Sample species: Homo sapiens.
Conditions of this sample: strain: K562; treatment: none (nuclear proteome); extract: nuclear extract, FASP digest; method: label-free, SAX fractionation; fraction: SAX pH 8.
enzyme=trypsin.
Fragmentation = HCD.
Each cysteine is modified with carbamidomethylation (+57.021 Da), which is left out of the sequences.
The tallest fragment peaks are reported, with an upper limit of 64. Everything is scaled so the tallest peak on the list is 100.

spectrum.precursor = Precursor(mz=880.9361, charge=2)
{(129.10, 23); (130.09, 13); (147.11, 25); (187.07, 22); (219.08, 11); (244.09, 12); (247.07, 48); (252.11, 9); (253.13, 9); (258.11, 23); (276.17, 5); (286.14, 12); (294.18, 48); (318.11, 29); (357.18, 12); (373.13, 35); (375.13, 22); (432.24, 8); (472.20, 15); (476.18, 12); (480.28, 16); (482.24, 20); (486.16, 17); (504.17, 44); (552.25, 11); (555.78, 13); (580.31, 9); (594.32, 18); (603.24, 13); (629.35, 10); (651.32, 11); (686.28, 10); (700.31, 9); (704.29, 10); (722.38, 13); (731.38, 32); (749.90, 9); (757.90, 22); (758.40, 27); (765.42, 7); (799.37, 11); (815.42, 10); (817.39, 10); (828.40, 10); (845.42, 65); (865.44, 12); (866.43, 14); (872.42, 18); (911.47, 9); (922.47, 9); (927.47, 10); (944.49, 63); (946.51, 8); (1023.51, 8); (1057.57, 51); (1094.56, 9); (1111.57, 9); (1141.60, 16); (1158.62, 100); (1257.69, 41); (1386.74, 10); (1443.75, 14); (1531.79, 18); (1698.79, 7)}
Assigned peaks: 147.11 y1 | 294.18 y2 | 480.28 y4 | 594.32 y5 | 731.38 y6 | 845.42 y7 | 944.49 y8 | 1057.57 y9 | 1158.62 y10 | 1257.69 y11 | 629.35 y11^2+ | 1386.74 y12 | 1443.75 y13 | 722.38 y13^2+ | 757.90 y14^2+ | 815.42 y15^2+ | 247.07 b2 | 318.11 b3 | 375.13 b4 | 504.17 b5 | 603.24 b6 | 704.29 b7 | 129.10 y1-18 | 130.09 y1-17 | 276.17 y2-18 | 828.40 y7-17 | 927.47 y8-17 | 1141.60 y10-17 | 486.16 b5-18 | 686.28 b7-18 | 799.37 b8-18 | 219.08 a2 | 476.18 a5 | 872.42 p-17^2+ | 187.07 int(DA) | 244.09 int(DAG) | 252.11 int(NH) | 258.11 int(AGE) | 286.14 int(GEV) | 357.18 int(AGEV) | 373.13 int(DAGE) | 758.40 y14^2+ isotope
Assignment: MDAGEVTLVNHNSVFK
Confidence: 0.99
Modified residues: none
Theoretical neutral mass: 1759.8563 Da
Mass error: +0.8 ppm
Bonds covered: 14 of 15
Protein's organism: Homo sapiens
Residues whose order the peaks leave open: S13-V14